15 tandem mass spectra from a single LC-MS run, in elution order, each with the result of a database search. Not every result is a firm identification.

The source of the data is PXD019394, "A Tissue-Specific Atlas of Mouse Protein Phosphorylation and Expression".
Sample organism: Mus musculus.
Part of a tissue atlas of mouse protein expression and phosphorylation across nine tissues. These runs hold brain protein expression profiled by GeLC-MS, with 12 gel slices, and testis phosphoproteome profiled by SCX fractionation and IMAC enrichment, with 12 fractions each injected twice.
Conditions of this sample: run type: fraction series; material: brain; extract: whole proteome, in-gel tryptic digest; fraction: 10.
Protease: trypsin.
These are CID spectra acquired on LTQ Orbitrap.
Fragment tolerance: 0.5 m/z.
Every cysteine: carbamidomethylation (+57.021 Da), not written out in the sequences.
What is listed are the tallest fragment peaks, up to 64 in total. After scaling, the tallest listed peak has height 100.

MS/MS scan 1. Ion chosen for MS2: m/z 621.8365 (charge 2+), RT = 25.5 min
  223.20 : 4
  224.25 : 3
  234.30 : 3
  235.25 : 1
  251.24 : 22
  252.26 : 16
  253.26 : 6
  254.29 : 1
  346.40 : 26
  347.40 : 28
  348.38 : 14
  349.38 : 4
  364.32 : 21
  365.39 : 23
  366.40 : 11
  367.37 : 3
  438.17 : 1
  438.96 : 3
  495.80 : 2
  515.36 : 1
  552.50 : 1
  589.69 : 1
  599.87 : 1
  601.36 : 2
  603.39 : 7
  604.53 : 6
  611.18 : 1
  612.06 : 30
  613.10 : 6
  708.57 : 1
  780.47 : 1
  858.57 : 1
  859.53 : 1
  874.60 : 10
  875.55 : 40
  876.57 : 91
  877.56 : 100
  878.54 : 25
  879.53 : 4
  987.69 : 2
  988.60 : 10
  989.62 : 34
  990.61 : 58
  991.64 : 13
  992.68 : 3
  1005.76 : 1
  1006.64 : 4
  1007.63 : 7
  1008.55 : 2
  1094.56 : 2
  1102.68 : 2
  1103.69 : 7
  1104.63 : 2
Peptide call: no confident match
Measured neutral mass: 1241.658 Da

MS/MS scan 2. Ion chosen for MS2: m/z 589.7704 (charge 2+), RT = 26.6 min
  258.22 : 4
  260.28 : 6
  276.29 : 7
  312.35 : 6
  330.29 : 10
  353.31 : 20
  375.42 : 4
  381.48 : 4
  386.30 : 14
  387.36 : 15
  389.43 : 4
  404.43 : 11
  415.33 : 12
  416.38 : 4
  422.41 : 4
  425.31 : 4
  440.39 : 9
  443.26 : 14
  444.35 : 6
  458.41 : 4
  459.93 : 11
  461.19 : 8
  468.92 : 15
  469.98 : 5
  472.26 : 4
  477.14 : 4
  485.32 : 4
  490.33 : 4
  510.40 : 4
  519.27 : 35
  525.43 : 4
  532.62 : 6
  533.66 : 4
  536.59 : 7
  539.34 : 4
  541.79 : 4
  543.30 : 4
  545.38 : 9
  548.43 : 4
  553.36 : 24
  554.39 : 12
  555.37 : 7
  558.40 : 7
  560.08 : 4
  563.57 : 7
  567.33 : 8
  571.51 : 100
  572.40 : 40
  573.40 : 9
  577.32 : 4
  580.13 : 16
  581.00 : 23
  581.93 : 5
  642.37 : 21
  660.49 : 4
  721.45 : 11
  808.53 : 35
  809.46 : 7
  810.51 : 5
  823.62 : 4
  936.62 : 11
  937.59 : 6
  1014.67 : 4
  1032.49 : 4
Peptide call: ELQSMADQEK [good, 95%]
Error: -1.9 ppm | Share of listed intensity explained: 60% | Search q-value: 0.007 | From protein: Pyrroline-5-carboxylate reductase 2 (Pycr2, Q922Q4) | Location: 267-276 | Measured neutral mass: 1177.526 Da
Fragment ions:
b5-H2O: 571.51
b5-H2O 13C: 572.40
y7: 808.53
y4: 519.27
p-H2O++: 581.00
b6-H2O: 642.37
b3-H2O: 353.31
y8++: 468.92
y3-NH3: 387.36
y3-H2O: 386.30
y3: 404.43
y6: 721.45
y8-H2O++: 459.93
y8: 936.62
b4-H2O: 440.39
y7 13C: 809.46
y2: 276.29
y8 13C: 937.59
b9-H2O: 1014.67
y2-H2O: 258.22
b4: 458.41
b6: 660.49

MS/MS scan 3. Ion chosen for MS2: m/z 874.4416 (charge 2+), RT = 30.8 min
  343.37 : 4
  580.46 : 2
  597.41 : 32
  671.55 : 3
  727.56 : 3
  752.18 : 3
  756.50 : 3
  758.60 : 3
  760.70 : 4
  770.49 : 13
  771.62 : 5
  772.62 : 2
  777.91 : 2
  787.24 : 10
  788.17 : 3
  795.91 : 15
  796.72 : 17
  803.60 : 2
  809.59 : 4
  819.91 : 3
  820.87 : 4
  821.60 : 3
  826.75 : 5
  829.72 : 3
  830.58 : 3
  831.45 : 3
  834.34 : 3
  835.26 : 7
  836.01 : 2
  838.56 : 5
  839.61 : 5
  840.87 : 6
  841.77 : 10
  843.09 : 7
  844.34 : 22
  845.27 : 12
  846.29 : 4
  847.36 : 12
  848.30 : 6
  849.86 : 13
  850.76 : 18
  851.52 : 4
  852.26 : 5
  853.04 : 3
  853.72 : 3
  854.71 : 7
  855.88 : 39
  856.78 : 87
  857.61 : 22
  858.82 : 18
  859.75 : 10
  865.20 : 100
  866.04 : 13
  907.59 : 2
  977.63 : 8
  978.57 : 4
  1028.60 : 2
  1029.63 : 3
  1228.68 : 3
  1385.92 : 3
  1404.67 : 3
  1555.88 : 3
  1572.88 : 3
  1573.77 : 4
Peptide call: no reliable match
Measured neutral mass: 1746.869 Da

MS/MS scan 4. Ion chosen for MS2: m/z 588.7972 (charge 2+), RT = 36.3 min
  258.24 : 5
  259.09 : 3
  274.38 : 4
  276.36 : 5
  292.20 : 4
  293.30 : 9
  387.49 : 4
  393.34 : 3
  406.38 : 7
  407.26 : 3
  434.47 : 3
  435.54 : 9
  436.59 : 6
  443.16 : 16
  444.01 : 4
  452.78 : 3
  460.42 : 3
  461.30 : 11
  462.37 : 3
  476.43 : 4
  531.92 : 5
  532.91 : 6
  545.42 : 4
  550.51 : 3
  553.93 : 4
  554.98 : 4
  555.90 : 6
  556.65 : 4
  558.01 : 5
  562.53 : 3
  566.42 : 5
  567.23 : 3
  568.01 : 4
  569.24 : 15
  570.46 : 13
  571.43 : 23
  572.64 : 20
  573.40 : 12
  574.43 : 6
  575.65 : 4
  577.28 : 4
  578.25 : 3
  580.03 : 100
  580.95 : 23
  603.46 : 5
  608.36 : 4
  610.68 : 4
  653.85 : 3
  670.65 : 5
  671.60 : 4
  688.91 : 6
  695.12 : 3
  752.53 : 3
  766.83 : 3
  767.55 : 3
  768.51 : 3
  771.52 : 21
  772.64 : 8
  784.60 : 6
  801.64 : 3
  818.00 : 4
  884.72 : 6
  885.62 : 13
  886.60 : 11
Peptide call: CMTNTPVVVR [tentative, 45%]; else anything else [tentative, 55%]
Measured neutral mass: 1175.580 Da
Fragment ions:
p-H2O++: 580.03
y5: 569.24
y8: 885.62
y7: 784.60
y6: 670.65
b5: 608.36
b2: 292.20
y7-NH3: 767.55

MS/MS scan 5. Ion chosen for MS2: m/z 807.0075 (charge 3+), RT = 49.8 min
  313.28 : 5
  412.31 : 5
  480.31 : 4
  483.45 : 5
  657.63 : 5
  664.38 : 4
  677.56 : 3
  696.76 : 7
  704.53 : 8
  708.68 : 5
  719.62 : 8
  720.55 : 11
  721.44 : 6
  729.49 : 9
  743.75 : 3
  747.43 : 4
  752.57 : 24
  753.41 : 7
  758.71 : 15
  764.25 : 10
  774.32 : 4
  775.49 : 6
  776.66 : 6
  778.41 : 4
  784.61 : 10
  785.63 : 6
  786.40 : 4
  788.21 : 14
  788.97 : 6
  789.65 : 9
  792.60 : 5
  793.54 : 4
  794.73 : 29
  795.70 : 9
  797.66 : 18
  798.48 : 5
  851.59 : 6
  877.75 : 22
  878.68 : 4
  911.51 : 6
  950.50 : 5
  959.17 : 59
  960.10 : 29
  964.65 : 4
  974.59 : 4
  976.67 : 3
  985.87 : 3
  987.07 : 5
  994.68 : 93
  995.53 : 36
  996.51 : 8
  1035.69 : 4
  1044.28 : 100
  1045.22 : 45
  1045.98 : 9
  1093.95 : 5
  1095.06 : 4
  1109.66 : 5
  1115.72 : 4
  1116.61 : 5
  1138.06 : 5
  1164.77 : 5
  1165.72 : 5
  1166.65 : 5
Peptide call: unassigned
Measured neutral mass: 2418.001 Da

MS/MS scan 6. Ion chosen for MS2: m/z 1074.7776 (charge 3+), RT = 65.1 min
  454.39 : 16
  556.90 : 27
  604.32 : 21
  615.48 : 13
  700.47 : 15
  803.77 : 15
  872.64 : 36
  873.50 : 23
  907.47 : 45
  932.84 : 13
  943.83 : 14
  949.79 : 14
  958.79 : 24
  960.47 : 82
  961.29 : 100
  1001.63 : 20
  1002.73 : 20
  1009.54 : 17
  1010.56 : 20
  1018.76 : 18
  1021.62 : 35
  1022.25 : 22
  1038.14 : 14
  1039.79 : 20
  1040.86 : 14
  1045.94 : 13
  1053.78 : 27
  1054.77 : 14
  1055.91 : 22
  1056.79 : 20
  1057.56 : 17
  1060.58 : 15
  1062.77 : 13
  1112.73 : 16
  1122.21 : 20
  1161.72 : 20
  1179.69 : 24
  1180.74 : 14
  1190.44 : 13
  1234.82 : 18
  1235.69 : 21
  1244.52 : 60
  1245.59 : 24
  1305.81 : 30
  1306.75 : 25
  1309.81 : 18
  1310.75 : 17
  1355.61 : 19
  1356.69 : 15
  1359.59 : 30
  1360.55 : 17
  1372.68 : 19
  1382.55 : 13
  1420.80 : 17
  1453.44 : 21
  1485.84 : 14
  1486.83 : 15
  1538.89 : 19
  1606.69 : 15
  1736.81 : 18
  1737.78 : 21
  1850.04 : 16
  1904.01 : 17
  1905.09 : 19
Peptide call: unknown
Measured neutral mass: 3221.311 Da

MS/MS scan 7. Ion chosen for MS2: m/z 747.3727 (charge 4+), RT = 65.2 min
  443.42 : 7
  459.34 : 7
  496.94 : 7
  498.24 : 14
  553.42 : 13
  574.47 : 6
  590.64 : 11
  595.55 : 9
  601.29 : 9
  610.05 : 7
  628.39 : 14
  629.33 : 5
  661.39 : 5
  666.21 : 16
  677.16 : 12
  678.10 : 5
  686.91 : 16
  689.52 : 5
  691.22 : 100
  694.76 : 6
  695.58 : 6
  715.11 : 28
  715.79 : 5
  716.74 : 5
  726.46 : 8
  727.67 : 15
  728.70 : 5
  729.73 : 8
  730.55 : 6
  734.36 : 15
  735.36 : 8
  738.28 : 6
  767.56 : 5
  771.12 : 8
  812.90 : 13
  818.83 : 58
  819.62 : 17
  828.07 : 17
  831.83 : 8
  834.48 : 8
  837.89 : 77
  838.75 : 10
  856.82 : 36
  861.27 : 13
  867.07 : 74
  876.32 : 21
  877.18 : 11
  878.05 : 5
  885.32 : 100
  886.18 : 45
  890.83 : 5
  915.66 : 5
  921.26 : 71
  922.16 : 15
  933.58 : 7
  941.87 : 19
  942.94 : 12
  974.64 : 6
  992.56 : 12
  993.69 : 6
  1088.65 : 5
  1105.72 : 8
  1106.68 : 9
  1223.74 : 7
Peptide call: EPYSGPTLFLLGGNSTYVQPSHHSEIR [firm, 98%]
Error: -0.1 ppm | Share of listed intensity explained: 44% | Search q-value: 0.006 | From protein: sn-1-specific diacylglycerol lipase ABHD11 (Abhd11, Q8K4F5) | Location: 246-272 | Measured neutral mass: 2985.462 Da
Fragment ions:
y16++: 885.32
y23+++: 837.89
y25+++: 921.26
y22+++ or y14-H2O++: 818.83
y15++: 856.82
b14-H2O++ or y19+++: 715.11
y17++: 941.87
y14++: 828.07
y12++: 727.67
b9: 992.56
y11++: 677.16
y16+++: 590.64
y10++: 595.55
y13++: 771.12
b4-H2O: 459.34
b9 13C: 993.69
b15++: 767.56

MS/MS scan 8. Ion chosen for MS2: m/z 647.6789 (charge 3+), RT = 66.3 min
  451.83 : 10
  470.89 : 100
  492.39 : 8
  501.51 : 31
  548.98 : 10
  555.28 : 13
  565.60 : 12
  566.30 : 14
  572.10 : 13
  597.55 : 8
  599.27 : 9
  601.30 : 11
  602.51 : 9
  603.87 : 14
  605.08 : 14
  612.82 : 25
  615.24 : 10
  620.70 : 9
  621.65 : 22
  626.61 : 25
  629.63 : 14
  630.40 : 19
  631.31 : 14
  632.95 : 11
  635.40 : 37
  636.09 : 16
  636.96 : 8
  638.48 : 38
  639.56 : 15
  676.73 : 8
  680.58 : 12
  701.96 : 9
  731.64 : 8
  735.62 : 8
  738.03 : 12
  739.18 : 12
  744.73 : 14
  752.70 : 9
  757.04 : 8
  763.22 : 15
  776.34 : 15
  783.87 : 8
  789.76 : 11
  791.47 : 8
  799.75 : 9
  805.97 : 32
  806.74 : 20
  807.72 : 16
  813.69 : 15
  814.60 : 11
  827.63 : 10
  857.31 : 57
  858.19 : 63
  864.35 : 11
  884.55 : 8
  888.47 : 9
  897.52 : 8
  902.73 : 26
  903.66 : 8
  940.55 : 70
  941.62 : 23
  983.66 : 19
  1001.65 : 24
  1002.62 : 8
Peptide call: IITVSSMLGVPAQEEAPAK [tentative, 40%]; else anything else [tentative, 60%]
Measured neutral mass: 1940.015 Da
Fragment ions:
y9++: 470.89
y9: 940.55
y17++: 858.19
b10++: 501.51
b10: 1001.65
y9 13C: 941.62
b6: 601.30
b9++: 451.83
y11++: 548.98
b10 13C: 1002.62
b10-H2O++: 492.39
b9-H2O: 884.55

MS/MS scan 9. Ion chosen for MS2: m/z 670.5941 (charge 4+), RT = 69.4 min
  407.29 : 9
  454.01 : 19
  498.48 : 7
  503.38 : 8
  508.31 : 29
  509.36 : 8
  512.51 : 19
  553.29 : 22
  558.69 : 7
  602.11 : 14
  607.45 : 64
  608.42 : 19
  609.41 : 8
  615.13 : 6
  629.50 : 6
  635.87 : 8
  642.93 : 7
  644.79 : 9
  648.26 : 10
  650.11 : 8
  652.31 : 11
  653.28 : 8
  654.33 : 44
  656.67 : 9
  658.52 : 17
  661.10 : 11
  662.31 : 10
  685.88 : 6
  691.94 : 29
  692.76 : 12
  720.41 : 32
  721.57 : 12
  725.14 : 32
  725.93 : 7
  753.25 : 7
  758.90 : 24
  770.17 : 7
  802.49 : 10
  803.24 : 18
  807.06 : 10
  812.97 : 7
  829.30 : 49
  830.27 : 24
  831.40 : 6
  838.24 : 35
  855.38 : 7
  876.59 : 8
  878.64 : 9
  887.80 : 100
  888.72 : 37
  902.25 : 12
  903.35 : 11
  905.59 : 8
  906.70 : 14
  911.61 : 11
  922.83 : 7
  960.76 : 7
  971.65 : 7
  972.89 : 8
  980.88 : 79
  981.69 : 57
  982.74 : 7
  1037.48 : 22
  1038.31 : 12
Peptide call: GKM[Oxidation]EDIADFPVRPSDVWIVTYPK [good, 90%]
Error: +2.2 ppm | Share of listed intensity explained: 56% | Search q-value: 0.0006 | From protein: Sulfotransferase 4A1 (Sult4a1, P63046) | Location: 33-55 | Measured neutral mass: 2678.347 Da
Fragment ions:
b16++: 887.80
b17++: 980.88
y5: 607.45
y14++: 829.30
b17+++: 654.33
b15++: 838.24
y6: 720.41
b19+++: 725.14
y4: 508.31
b18+++: 691.94
b18++: 1037.48
y5 13C: 608.42
y7++: 454.01
b9++: 512.51
y7: 906.70
y6 13C: 721.57
b16-H2O++: 878.64
y3: 407.29
y8++ or b9-H2O++: 503.38
y4 13C: 509.36
b8: 876.59
b17-H2O++: 971.65

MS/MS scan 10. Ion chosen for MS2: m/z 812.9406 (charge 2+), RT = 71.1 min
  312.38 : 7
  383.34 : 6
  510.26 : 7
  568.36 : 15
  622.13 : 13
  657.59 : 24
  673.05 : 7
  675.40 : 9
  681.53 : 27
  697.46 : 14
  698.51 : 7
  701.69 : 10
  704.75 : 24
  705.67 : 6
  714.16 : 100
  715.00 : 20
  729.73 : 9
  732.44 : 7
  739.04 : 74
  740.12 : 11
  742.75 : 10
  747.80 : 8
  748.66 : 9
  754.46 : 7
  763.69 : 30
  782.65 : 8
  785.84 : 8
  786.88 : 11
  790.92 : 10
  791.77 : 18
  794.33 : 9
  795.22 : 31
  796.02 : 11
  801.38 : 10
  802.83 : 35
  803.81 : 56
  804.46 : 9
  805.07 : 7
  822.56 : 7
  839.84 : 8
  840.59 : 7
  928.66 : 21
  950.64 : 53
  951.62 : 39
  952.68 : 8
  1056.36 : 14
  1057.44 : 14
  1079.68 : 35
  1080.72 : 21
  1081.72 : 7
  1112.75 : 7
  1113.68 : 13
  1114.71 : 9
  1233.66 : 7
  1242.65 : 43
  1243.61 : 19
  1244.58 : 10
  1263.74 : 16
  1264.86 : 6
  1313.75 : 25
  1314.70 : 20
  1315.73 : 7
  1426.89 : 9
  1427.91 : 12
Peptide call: unassigned
Measured neutral mass: 1623.867 Da

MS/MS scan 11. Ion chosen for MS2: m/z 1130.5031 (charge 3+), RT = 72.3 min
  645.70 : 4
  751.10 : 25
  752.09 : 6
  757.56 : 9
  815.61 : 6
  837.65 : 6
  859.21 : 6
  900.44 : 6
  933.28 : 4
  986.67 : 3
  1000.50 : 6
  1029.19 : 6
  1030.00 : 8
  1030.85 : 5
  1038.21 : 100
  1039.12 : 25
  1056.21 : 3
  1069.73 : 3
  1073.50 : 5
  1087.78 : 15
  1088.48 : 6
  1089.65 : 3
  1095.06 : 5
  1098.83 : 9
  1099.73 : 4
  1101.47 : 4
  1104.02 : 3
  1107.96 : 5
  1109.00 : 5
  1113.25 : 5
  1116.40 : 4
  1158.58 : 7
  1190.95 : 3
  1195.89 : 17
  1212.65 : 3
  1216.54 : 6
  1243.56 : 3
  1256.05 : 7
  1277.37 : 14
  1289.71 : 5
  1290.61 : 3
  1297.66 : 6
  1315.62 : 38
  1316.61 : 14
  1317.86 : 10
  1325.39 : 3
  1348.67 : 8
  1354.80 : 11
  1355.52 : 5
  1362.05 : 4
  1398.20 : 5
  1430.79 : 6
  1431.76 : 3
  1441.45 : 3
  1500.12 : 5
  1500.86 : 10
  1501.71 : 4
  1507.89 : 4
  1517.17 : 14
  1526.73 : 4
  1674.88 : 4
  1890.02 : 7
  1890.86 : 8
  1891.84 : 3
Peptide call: IGEFCMVYSEVPNFSEPNPEYNTQQAPNK [good, 90%]
Error: -4.2 ppm | Share of listed intensity explained: 55% | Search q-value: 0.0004 | From protein: SOSS complex subunit B1 (Nabp2, Q8R2Y9) | Location: 95-123 | Measured neutral mass: 3388.487 Da
Fragment ions:
y18++: 1038.21
b11: 1315.62
y13++: 751.10
y21++: 1195.89
y19++ or b9: 1087.78
b11 13C: 1316.61
y22++: 1277.37
y23-H2O++: 1317.86
y13: 1500.86
b16 13C: 1890.86
b16: 1890.02
b8: 1000.50
y15++: 859.21
y14++: 815.61
b10: 1216.54
b11-H2O: 1297.66
y11: 1289.71
b13: 1526.73
y13 13C: 1501.71
y11 13C: 1290.61

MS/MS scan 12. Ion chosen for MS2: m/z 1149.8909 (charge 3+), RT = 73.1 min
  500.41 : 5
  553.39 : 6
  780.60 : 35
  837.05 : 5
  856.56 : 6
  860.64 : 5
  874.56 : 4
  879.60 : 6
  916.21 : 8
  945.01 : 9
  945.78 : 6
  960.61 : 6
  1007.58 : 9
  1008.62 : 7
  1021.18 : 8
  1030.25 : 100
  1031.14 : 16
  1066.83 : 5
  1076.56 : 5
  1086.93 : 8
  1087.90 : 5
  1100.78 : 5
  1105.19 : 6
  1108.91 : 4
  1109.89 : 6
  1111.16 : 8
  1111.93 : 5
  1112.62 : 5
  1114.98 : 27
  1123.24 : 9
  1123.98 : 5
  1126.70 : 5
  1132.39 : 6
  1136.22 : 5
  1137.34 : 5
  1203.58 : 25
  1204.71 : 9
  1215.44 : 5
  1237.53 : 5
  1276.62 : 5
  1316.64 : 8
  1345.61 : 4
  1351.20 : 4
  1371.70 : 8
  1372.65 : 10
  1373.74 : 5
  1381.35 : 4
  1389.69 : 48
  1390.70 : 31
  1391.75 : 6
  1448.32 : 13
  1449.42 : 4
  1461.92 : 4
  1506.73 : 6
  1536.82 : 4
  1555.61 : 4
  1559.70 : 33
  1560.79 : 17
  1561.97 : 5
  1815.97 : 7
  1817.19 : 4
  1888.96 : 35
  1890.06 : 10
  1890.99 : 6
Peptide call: QQLQSTFEGQEIPMTGIPMQPVYQYPPDPK [good, 90%]
Error: -0.5 ppm | Share of listed intensity explained: 66% | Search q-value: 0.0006 | From protein: Protein shisa-4 (Shisa4, Q8CA71) | Location: 119-148 | Measured neutral mass: 3446.651 Da
Fragment ions:
y18++: 1030.25
b12: 1389.69
y13++: 780.60
b17: 1888.96
y13: 1559.70
b12 13C: 1390.70
y10: 1203.58
y13 13C: 1560.79
b25++: 1448.32
b17 13C: 1890.06
b12-NH3 or y24-H2O++: 1372.65
b20++: 1123.24
b17++: 945.01
y8: 1007.58
y10 13C: 1204.71
y19++: 1086.93
y16++: 916.21
b12-H2O: 1371.70
y8 13C: 1008.62
y5: 553.39
b16-H2O++: 879.60
y15-H2O++: 856.56
b11: 1276.62
y14++: 837.05
y21++: 1215.44

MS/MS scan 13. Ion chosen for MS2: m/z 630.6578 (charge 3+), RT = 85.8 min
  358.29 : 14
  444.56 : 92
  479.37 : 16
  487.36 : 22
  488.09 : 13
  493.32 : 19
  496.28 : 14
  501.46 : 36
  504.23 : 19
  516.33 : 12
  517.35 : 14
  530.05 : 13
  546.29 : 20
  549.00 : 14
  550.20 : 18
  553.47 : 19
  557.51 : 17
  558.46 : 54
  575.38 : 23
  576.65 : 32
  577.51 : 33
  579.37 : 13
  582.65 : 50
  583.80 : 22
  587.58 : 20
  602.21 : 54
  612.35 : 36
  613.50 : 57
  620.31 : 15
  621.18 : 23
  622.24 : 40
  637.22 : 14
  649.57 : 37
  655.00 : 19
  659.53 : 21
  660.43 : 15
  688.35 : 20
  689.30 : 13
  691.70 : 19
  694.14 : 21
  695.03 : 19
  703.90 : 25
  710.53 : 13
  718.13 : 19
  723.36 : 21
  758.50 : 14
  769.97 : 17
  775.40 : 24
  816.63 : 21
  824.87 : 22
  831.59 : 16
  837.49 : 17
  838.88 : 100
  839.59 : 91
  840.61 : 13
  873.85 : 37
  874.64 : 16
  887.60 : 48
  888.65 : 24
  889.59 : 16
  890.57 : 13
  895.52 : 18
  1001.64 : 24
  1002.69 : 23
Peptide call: GSPDQYLAGLLSLAENNK [firm, 99%]
Error: -0.8 ppm | Share of listed intensity explained: 25% | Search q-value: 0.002 | From protein: Deoxyribonuclease TATDN1 (Tatdn1, Q6P8M1) | Location: 87-104 | Measured neutral mass: 1888.952 Da
Fragment ions:
b12++: 602.21
b11++: 558.46
y12++: 622.24
b13-H2O++: 649.57
y16++: 873.85
y9++: 501.46
y7: 775.40
y9: 1001.64
y5: 575.38
b14++: 694.14
y6: 688.35
y4: 504.23
y3-NH3: 358.29
y10++: 530.05

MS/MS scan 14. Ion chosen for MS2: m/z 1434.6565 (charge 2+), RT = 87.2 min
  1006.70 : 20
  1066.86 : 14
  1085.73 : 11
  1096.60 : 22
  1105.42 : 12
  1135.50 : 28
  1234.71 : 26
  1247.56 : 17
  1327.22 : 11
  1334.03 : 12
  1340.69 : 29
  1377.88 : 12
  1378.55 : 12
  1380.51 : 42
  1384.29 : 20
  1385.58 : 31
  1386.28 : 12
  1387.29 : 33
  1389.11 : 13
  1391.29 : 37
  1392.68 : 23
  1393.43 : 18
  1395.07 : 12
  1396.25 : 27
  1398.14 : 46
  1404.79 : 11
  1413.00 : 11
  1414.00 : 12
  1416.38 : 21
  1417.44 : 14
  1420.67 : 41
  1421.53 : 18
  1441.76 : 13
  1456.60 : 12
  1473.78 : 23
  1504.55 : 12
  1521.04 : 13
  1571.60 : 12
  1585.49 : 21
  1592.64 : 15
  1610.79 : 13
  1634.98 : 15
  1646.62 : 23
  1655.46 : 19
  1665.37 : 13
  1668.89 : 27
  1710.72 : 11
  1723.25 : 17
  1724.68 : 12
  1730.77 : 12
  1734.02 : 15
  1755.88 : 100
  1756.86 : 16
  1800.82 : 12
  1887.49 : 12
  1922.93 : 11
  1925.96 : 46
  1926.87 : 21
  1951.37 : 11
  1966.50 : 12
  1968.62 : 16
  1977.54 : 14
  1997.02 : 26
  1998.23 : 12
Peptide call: GMWGLVNNAGISTFGEVEFTSMETYK [good, 90%]
Error: -5.6 ppm | Share of listed intensity explained: 36% | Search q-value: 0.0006 | From protein: D-beta-hydroxybutyrate dehydrogenase, mitochondrial (Bdh1, Q80XN0) | Location: 137-162 | Measured neutral mass: 2867.298 Da
Fragment ions:
y15: 1755.88
y17: 1925.96
y12: 1420.67
y24++: 1340.69
y9: 1135.50
y14: 1668.89
y10: 1234.71
y18: 1997.02
b11-NH3: 1096.60
y17 13C: 1926.87
y8: 1006.70
y12 13C: 1421.53
y15 13C: 1756.86
b16: 1634.98
b17: 1734.02
a11: 1085.73

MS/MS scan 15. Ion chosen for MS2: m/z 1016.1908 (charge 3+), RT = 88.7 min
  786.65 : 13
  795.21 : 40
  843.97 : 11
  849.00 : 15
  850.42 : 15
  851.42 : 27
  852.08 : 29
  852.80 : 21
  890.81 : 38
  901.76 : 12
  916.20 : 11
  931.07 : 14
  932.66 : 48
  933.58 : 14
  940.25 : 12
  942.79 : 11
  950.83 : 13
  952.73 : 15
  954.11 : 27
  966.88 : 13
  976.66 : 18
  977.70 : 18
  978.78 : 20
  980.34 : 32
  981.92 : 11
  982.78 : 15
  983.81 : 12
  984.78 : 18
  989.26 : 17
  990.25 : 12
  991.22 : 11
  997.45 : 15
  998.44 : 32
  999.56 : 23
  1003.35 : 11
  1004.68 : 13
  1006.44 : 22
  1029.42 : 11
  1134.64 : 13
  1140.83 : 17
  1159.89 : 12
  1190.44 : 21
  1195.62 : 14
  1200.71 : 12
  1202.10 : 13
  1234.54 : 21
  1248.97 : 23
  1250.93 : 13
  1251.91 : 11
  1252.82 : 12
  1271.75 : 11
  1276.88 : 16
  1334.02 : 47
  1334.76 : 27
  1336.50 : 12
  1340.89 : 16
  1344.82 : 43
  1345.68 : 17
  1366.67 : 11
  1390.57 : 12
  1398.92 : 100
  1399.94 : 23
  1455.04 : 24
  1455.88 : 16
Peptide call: unassigned
Measured neutral mass: 3045.551 Da